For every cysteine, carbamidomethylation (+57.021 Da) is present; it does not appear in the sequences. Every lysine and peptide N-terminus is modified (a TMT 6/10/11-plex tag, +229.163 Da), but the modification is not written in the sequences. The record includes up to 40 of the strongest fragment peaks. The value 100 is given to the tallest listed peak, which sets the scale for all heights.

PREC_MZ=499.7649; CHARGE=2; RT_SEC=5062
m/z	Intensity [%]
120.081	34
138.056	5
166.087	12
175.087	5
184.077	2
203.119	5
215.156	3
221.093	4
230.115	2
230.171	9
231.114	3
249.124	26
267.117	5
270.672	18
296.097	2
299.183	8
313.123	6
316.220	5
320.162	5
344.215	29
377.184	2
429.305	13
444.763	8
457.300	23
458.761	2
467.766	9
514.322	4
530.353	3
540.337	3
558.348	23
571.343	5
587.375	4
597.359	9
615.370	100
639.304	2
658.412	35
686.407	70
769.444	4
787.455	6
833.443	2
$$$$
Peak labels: 120.081: immonium F | 166.087: y1 | 230.115: int. TGA | 230.171: cleaved tag | 249.124: y2-CH4SO | 313.123: y2 | 316.220: a1 | 320.162: y3-CH4SO | 344.215: b1 | 377.184: y4-CH4SO | 429.305: a2 | 457.300: b2 | 467.766: p-CH4SO(2+) | 530.353: a3 | 540.337: b3-H2O | 558.348: b3 | 587.375: a4 | 597.359: b4-H2O | 615.370: b4 | 658.412: a5 | 686.407: b5 | 769.444: b6-CH4SO | 833.443: b6
Proposed peptide: NITGAM(ox)F, near certain, 99%
Modifications: oxidation on M6
Formula: C41[13C]4H72N9[15N]O13S
Theoretical neutral mass: 997.5106 Da
Mass error: +4.7 ppm
Bonds covered: 6 of 6
Protein's organism: Desulfitobacterium hafniense
Observed mass: 997.515 Da
Order taken from the database: none

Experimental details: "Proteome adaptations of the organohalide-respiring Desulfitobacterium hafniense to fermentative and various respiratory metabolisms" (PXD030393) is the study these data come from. The sample comes from Desulfitobacterium hafniense DCB-2. Digested with trypsin. Fragmentation was carried out by HCD, with Orbitrap Fusion Lumos as the instrument.